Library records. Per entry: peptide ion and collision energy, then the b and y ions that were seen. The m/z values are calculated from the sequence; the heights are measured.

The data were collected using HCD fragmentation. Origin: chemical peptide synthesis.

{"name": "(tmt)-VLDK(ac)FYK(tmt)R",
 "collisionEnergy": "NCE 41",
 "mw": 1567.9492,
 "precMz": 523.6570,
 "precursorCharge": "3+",
 "productMz": [175.119, 266.692, 329.239, 348.224, 364.231, 421.758, 442.323, 506.811, 532.377, 557.350, 564.324, 620.866, 695.440, 697.926, 727.455, 842.509, 874.524, 1012.614, 1037.587, 1127.641, 1240.725],
 "i": [42, 2, 34, 4, 3, 5, 15, 100, 1, 74, 7, 24, 3, 18, 27, 4, 11, 3, 3, 3, 6],
 "assignment": ["y(1)", "y(2) 2+", "b(1)", "y(3) 2+", "b(4) 2+", "y(4) 2+", "b(2)", "y(5) 2+", "y(2)", "b(3)", "y(6) 2+", "y(7) 2+", "y(3)", "b(7) 2+", "b(4)", "y(4)", "b(5)", "y(5)", "b(6)", "y(6)", "y(7)"]}

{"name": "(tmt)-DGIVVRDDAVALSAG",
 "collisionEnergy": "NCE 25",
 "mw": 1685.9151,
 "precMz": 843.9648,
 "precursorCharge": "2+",
 "productMz": [147.076, 234.108, 345.197, 347.193, 402.219, 418.230, 492.787, 515.303, 550.301, 585.819, 586.817, 588.335, 614.371, 635.354, 670.872, 671.870, 703.362, 713.440, 727.414, 770.930, 806.449, 869.541, 974.490, 984.568, 1073.559, 1099.594, 1170.632, 1172.627, 1269.700, 1340.737, 1342.733, 1453.821],
 "i": [4, 15, 38, 7, 4, 6, 19, 10, 69, 6, 2, 4, 9, 23, 55, 10, 2, 15, 100, 83, 69, 2, 2, 4, 2, 4, 2, 3, 7, 6, 12, 4],
 "assignment": ["y(2)", "y(3)", "b(1)", "y(4)", "b(2)", "y(5)", "b(7) 2+", "b(3)", "b(8) 2+", "b(9) 2+", "y(12) 2+", "y(7)", "b(4)", "b(10) 2+", "b(11) 2+", "y(14) 2+", "y(8)", "b(5)", "b(12) 2+", "b(13) 2+", "b(14) 2+", "b(6)", "y(10)", "b(7)", "y(11)", "b(8)", "b(9)", "y(12)", "b(10)", "b(11)", "y(14)", "b(12)"]}

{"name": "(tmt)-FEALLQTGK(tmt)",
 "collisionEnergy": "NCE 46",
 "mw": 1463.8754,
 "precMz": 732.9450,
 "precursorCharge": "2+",
 "productMz": [376.276, 377.239, 433.297, 506.281, 534.345, 577.318, 662.403, 690.402, 775.488, 803.486, 888.572, 931.545],
 "i": [15, 45, 21, 100, 17, 75, 20, 29, 6, 6, 2, 2],
 "assignment": ["y(1)", "b(1)", "y(2)", "b(2)", "y(3)", "b(3)", "y(4)", "b(4)", "y(5)", "b(5)", "y(6)", "b(6)"]}

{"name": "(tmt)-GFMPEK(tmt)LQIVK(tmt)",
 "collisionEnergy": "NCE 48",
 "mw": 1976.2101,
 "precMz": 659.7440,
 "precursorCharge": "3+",
 "productMz": [287.192, 376.276, 434.260, 475.344, 565.301, 574.831, 588.428, 593.918, 631.373, 662.353, 695.402, 706.966, 716.487, 751.944, 791.396, 801.478, 829.571],
 "i": [69, 67, 100, 36, 55, 17, 16, 2, 8, 3, 11, 4, 10, 1, 15, 1, 7],
 "assignment": ["b(1)", "y(1)", "b(2)", "y(2)", "b(3)", "b(6) 2+", "y(3)", "y(6) 2+", "b(7) 2+", "b(4)", "b(8) 2+", "y(8) 2+", "y(4)", "b(9) 2+", "b(5)", "b(10) 2+", "y(5)"]}

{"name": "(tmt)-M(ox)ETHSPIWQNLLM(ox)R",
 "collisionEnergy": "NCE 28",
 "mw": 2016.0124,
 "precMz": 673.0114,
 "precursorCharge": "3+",
 "productMz": [175.119, 322.154, 372.681, 377.206, 416.197, 435.238, 464.723, 488.755, 506.248, 521.265, 548.323, 593.824, 607.296, 614.305, 637.340, 662.365, 678.334, 705.869, 735.356, 744.355, 756.393, 790.424, 791.898, 831.387, 848.440, 976.503, 1041.524, 1089.587, 1186.640, 1273.672],
 "i": [13, 6, 52, 1, 100, 13, 21, 10, 13, 63, 8, 59, 13, 15, 25, 36, 18, 2, 9, 25, 6, 25, 5, 34, 1, 40, 3, 5, 18, 2],
 "assignment": ["y(1)", "y(2)", "b(4) 2+", "b(1)", "b(5) 2+", "y(3)", "b(6) 2+", "y(7) 2+", "b(2)", "b(7) 2+", "y(4)", "y(9) 2+", "b(3)", "b(8) 2+", "y(10) 2+", "y(5)", "b(9) 2+", "y(11) 2+", "b(10) 2+", "b(4)", "y(12) 2+", "y(6)", "b(11) 2+", "b(5)", "b(12) 2+", "y(7)", "b(7)", "y(8)", "y(9)", "y(10)"]}

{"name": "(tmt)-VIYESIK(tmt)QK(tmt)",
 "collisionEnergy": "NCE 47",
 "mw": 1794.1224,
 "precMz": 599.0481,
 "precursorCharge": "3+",
 "productMz": [329.239, 376.276, 431.300, 442.323, 504.334, 531.358, 605.386, 677.411, 733.953, 734.429, 821.461, 861.592, 934.545, 1061.708],
 "i": [72, 100, 4, 40, 25, 9, 14, 6, 4, 17, 17, 6, 4, 3],
 "assignment": ["b(1)", "y(1)", "y(3) 2+", "b(2)", "y(2)", "y(5) 2+", "b(3)", "y(7) 2+", "y(8) 2+", "b(4)", "b(5)", "y(3)", "b(6)", "y(5)"]}

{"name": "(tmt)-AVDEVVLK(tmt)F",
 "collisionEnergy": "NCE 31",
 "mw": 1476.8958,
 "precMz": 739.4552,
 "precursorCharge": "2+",
 "productMz": [166.086, 301.207, 400.276, 515.303, 523.344, 636.428, 644.345, 656.916, 735.497, 743.414, 834.565, 842.482, 955.566, 963.608, 1078.635, 1177.703],
 "i": [2, 27, 22, 67, 32, 37, 31, 100, 37, 50, 21, 47, 30, 54, 29, 24],
 "assignment": ["y(1)", "b(1)", "b(2)", "b(3)", "y(2)", "y(3)", "b(4)", "b(8) 2+", "y(4)", "b(5)", "y(5)", "b(6)", "b(7)", "y(6)", "y(7)", "y(8)"]}

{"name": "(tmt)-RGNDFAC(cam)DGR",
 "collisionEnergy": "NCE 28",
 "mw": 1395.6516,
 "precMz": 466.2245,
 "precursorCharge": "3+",
 "productMz": [175.119, 193.639, 222.150, 232.140, 254.103, 279.172, 336.685, 347.167, 410.219, 445.738, 507.198, 525.753, 578.235, 583.267, 611.777, 672.363, 725.304, 819.431, 890.468, 1011.395],
 "i": [41, 2, 2, 82, 4, 5, 100, 6, 10, 12, 20, 9, 23, 93, 9, 4, 31, 2, 3, 3],
 "assignment": ["y(1)", "b(1) 2+", "b(2) 2+", "y(2)", "y(4) 2+", "b(3) 2+", "b(4) 2+", "y(3)", "b(5) 2+", "b(6) 2+", "y(4)", "b(7) 2+", "y(5)", "b(8) 2+", "b(9) 2+", "b(4)", "y(6)", "b(5)", "b(6)", "y(9)"]}

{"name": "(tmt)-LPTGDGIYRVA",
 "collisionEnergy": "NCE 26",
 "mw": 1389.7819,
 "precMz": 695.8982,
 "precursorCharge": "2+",
 "productMz": [343.254, 345.224, 440.307, 508.288, 524.775, 541.355, 598.376, 601.840, 651.374, 678.393, 713.403, 770.425, 793.420, 850.442, 883.509, 951.489, 1046.572, 1048.542],
 "i": [78, 1, 1, 1, 5, 1, 3, 21, 12, 96, 76, 4, 3, 4, 8, 2, 2, 100],
 "assignment": ["b(1)", "y(3)", "b(2)", "y(4)", "y(10) 2+", "b(3)", "b(4)", "b(9) 2+", "b(10) 2+", "y(6)", "b(5)", "b(6)", "y(7)", "y(8)", "b(7)", "y(9)", "b(8)", "y(10)"]}

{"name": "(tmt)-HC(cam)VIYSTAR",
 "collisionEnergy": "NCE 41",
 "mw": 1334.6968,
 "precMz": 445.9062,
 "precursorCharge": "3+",
 "productMz": [175.119, 184.118, 246.156, 264.134, 347.204, 367.229, 434.236, 527.260, 597.299, 626.328, 710.383, 739.412],
 "i": [52, 10, 8, 30, 8, 100, 36, 72, 55, 19, 18, 4],
 "assignment": ["y(1)", "b(1) 2+", "y(2)", "b(2) 2+", "y(3)", "b(1)", "y(4)", "b(2)", "y(5)", "b(3)", "y(6)", "b(4)"]}

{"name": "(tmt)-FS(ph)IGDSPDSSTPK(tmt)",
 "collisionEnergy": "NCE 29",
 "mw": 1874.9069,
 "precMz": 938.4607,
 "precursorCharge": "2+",
 "productMz": [376.276, 377.239, 473.328, 544.237, 574.376, 657.321, 661.408, 714.343, 748.440, 829.369, 863.467, 916.401, 960.520, 1047.552, 1128.481, 1162.579, 1219.600, 1332.684],
 "i": [24, 23, 100, 8, 11, 6, 8, 3, 53, 39, 3, 10, 29, 64, 11, 5, 21, 13],
 "assignment": ["y(1)", "b(1)", "y(2)", "b(2)", "y(3)", "b(3)", "y(4)", "b(4)", "y(5)", "b(5)", "y(6)", "b(6)", "y(7)", "y(8)", "b(8)", "y(9)", "y(10)", "y(11)"]}

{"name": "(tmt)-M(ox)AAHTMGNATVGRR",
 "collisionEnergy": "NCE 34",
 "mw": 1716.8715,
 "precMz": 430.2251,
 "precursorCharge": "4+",
 "productMz": [130.085, 175.119, 244.159, 328.673, 330.201, 331.220, 377.206, 379.197, 388.242, 400.540, 415.733, 448.243, 481.253, 487.310, 515.261, 519.280, 530.249, 531.777, 565.768, 588.358, 600.307, 656.339, 830.459],
 "i": [2, 34, 3, 15, 5, 3, 13, 9, 8, 10, 42, 24, 59, 3, 3, 28, 7, 100, 4, 4, 14, 4, 3],
 "assignment": ["y(3) 3+", "y(1)", "y(4) 2+", "b(4) 2+", "y(6) 2+", "y(2)", "b(1)", "b(5) 2+", "y(3)", "y(11) 3+", "y(8) 2+", "b(2)", "y(9) 2+", "y(4)", "b(13) 3+", "b(3)", "b(8) 2+", "y(10) 2+", "b(9) 2+", "y(5)", "y(11) 2+", "b(4)", "y(8)"]}